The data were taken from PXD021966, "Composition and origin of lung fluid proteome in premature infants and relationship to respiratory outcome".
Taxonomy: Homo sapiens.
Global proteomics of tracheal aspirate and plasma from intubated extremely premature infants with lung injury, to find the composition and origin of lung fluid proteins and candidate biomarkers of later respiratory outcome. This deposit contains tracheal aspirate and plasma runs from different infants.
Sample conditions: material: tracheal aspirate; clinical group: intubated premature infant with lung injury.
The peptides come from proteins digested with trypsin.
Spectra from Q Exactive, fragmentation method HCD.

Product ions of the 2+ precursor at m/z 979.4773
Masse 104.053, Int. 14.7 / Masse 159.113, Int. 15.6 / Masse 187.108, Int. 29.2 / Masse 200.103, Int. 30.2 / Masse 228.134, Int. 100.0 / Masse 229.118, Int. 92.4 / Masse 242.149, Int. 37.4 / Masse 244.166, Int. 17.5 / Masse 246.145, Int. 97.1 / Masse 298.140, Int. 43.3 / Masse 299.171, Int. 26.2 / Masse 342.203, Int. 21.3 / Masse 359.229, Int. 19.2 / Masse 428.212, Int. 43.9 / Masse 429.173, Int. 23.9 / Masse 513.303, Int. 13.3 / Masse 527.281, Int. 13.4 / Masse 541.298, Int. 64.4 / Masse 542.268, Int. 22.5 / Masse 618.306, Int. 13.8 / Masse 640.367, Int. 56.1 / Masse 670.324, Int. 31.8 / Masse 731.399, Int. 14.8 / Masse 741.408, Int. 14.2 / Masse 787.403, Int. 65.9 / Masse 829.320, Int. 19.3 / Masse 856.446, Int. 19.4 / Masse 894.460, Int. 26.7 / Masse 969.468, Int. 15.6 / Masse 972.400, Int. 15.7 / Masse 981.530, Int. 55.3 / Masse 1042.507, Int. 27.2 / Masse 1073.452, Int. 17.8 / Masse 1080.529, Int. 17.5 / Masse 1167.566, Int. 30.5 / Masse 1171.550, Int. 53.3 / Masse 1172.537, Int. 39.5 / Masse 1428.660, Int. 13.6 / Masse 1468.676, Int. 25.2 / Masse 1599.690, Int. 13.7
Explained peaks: y(2)-18 = 228.134, y(2) = 246.145, y(2)-17 = 229.118, y(7) = 787.403, b(5) = 541.298, b(6) = 640.367, b(11) = 1171.550, b(4) = 428.212, int(EPA) = 298.140, int(IQ) = 242.149, int(PAEMIQ) = 670.324, b(2) = 200.103, b(10) = 1042.507, b(3) = 299.171, b(14) = 1468.676, int(PAEMI) = 542.268, y(3)-17 = 342.203, b(8) = 856.446, y(3) = 359.229, imm(M) = 104.053, b(7) = 741.408, a(5) = 513.303
Putative peptide: AQVEIVTDGEEPAEMIQV - 99%
Mods: none
Calculated mass: 1956.9350 Da
Matched intensity: 70%
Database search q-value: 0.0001
Order not fixed by the main ion series: A1-Q2, G9-E10, P12-E14, Q17-V18